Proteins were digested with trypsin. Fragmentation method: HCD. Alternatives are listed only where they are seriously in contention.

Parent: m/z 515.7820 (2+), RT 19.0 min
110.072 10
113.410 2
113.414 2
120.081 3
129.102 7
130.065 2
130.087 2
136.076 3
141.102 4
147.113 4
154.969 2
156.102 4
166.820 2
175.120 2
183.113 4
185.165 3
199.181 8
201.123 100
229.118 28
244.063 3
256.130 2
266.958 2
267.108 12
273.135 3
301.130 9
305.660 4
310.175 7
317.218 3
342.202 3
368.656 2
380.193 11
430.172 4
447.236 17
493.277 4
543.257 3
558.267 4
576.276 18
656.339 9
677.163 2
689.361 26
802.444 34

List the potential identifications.
1) DILIEHYK - 0.99

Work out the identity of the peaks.
147.113 y1, 310.175 y2, 447.236 y3, 576.276 y4, 689.361 y5, 802.444 y6, 229.118 b2, 342.202 b3, 129.102 y1-18, 130.087 y1-17, 558.267 y4-18, 201.123 a2, 267.108 int EH, 273.135 int HY-28, 301.130 int HY, 380.193 int IEH, 430.172 int EHY, 493.277 int LIEH, 543.257 int IEHY, 110.072 imm(H), 136.076 imm(Y)

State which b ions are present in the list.
b2 and b3.

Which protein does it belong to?
5'-nucleotidase domain containing 2 (Nt5dc2, A0A2I3BR81), residues 128 to 135.

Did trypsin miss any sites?
None were missed.